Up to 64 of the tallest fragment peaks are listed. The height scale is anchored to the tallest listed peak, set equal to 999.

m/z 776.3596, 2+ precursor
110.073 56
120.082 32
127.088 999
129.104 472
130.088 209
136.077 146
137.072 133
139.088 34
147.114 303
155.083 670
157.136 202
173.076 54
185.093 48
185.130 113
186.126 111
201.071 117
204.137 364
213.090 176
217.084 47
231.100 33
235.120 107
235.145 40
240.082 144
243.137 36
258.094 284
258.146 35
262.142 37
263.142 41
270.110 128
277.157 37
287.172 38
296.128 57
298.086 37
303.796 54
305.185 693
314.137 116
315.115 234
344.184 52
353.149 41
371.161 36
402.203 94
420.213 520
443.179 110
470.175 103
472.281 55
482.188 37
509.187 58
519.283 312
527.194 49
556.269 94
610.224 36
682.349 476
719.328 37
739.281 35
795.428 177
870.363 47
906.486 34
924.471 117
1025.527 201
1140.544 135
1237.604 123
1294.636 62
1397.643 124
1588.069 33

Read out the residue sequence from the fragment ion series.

With m/z 776.3596 and charge 2+, the precursor has a neutral mass of 1550.705 Da.

The y ions, taken from the C-terminus, build up from water plus a proton (19.018):
y1 147.114: +128.096 = K
y2 204.137: +57.023 = G
y3 305.185: +101.048 = T
y4 420.213: +115.028 = D
y5 519.283: +99.070 = V
y6 682.349: +163.066 = Y
y7 795.428: +113.079 = L/I
y8 924.471: +129.043 = E
y9 1025.527: +101.056 = T
y10 1140.544: +115.017 = D
y11 1237.604: +97.060 = P
y12 1294.636: +57.032 = G
Step from the final y ion to the whole peptide (MH+): 257.08 = maybe C(+57.02) + P; order not shown

We read the b series from the N-terminus, starting from a proton (1.007):
b2 258.094: +257.087 = maybe C(+57.02) + P, or E + Q; order not shown
b3 315.115: +57.021 = G
b5 527.194: +212.079 = maybe D + P; order not shown
b ion 870.363: +343.169 = a gap (residues unknown)

These singly charged ions give only part of the sequence: [257.087 Da]GPDTELYVDTGK. L = Leu or Ile.

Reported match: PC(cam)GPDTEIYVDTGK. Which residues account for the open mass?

257.087 Da is PC(cam), whose residues add up to 257.083.
The whole peptide comes to 1550.692 Da, against 1550.705 measured.

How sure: 99%
Peak labels: 127.09 is internal GP-CO | 129.10 is y1-H2O | 130.09 is y1-NH3 | 136.08 is imm(Y) | 147.11 is y1 | 155.08 is internal GP | 185.09 is internal PD-CO | 186.13 is y2-H2O | 204.14 is y2 | 213.09 is internal PD | 217.08 is internal DT | 231.10 is internal TE | 235.15 is internal YV-CO | 240.08 is b2-H2O | 243.14 is internal EI | 258.09 is b2 | 263.14 is internal YV | 270.11 is internal GPD | 277.16 is internal IY | 287.17 is y3-H2O | 296.13 is internal PDT-H2O | 305.19 is y3 | 314.14 is internal PDT | 315.12 is b3 | 344.18 is internal TEI | 371.16 is internal GPDT | 402.20 is y4-H2O | 420.21 is y4 | 443.18 is internal PDTE | 509.19 is b5-H2O | 519.28 is y5 | 527.19 is b5 | 556.27 is internal PDTEI | 682.35 is y6 | 719.33 is y13-NH3²⁺ | 739.28 is b7-H2O | 795.43 is y7 | 870.36 is b8 | 924.47 is y8 | 1025.53 is y9 | 1140.54 is y10 | 1237.60 is y11 | 1294.64 is y12